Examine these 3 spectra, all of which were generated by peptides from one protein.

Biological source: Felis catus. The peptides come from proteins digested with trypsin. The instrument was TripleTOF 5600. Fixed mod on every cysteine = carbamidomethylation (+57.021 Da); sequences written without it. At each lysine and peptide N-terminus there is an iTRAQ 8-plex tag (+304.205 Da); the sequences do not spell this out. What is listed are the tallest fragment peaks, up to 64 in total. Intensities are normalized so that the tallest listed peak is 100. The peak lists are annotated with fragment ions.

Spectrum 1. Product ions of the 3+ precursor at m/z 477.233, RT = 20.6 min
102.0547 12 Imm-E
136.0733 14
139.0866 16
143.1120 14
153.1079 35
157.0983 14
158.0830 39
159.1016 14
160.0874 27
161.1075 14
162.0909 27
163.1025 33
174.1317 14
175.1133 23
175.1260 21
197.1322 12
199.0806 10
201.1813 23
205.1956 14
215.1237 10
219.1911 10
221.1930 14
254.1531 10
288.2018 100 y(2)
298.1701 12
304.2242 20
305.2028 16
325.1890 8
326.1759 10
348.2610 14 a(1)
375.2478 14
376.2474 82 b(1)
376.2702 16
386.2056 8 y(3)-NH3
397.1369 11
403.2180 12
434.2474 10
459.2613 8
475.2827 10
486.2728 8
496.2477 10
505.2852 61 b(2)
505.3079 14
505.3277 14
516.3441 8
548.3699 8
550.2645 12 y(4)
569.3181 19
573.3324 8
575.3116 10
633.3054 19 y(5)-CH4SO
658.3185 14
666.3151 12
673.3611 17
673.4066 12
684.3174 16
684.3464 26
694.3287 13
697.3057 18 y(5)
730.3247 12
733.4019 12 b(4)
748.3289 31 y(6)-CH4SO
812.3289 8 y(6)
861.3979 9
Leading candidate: AEIDM(ox)M(ox)DIR
Certainty: 99%

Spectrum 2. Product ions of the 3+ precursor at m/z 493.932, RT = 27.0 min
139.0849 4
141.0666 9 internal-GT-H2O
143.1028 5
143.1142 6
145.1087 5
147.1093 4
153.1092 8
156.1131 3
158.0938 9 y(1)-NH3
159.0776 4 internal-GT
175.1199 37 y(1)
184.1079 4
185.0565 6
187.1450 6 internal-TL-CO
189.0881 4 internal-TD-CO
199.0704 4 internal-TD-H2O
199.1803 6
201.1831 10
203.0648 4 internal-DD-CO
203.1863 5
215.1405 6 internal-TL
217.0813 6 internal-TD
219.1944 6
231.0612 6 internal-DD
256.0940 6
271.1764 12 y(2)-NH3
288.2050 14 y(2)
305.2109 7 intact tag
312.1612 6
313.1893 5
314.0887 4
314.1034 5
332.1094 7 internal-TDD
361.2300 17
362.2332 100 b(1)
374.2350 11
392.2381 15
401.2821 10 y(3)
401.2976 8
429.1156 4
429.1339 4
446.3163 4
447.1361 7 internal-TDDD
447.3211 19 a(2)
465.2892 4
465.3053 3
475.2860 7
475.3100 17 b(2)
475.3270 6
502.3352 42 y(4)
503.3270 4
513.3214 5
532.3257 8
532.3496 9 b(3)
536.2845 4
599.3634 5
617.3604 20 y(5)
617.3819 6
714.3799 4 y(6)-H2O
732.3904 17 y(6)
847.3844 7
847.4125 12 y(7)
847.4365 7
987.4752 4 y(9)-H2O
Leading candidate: GLGTDDDTLIR
Certainty: 99%

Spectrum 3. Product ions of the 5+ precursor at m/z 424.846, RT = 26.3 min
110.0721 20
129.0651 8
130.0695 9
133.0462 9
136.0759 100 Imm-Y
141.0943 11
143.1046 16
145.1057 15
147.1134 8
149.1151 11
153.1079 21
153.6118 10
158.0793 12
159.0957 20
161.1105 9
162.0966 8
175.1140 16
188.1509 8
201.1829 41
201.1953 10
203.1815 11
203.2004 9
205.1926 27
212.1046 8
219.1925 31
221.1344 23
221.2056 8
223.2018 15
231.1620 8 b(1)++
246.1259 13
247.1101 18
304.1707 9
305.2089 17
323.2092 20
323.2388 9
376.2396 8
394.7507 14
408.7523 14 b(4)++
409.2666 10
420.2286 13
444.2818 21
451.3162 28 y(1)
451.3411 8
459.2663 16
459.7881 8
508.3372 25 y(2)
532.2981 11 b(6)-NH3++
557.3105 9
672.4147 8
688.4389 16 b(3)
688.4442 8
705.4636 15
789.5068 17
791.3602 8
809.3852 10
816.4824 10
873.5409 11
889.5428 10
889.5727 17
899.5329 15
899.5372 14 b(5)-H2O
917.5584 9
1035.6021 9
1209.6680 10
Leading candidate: RINQTYQLQYGK
Certainty: 99%

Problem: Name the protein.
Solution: Annexin (ANXA5, A0ABI7ZFW7).

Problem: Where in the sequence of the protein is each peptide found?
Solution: RINQTYQLQYGK (144-155), GLGTDDDTLIR (281-291), AEIDMMDIR (297-305).

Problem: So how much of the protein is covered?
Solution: 32 of the 340 residues, or 9%.